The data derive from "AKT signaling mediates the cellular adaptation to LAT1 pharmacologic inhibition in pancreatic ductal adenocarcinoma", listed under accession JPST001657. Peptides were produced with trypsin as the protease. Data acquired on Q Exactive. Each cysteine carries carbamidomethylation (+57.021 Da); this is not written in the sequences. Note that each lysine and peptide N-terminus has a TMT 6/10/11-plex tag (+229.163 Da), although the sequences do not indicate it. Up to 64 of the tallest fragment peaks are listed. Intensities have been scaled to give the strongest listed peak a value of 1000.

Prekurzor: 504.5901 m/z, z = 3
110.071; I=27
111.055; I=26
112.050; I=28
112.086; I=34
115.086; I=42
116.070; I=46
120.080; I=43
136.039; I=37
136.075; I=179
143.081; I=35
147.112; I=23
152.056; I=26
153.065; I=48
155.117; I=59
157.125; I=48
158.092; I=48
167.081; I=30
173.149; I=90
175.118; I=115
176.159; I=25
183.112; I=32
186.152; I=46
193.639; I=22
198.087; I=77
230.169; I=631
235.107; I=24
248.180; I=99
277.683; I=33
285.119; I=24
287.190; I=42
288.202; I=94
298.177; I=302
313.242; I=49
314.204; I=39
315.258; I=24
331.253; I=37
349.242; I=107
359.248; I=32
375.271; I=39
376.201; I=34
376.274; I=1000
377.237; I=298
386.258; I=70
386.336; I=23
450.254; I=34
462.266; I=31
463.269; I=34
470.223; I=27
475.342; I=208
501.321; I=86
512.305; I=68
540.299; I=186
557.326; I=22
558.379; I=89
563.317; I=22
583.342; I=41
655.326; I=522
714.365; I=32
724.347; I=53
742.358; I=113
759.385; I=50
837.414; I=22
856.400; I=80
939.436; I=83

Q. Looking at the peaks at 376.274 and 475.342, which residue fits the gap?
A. The difference is 99.068, which corresponds to valine (V), residue mass 99.068.

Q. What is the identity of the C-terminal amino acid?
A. Lysine (K).

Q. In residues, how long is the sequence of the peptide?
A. Number of residues: 8.

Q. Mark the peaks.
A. 120.080: imm. F | 136.075: imm. Y | 230.169: tag ion | 349.242: a1 | 359.248: y1-NH3 | 376.274: y1 | 377.237: b1 | 475.342: y2 | 512.305: a2 | 540.299: b2 | 558.379: y3-H3PO4 | 655.326: b3 | 714.365: a4 | 724.347: b4-H2O | 742.358: b4 | 856.400: b5 | 939.436: b6-H3PO4

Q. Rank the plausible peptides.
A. {"FYDSNT(ph)VK": "99%"}

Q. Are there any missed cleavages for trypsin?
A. Missed sites: 0.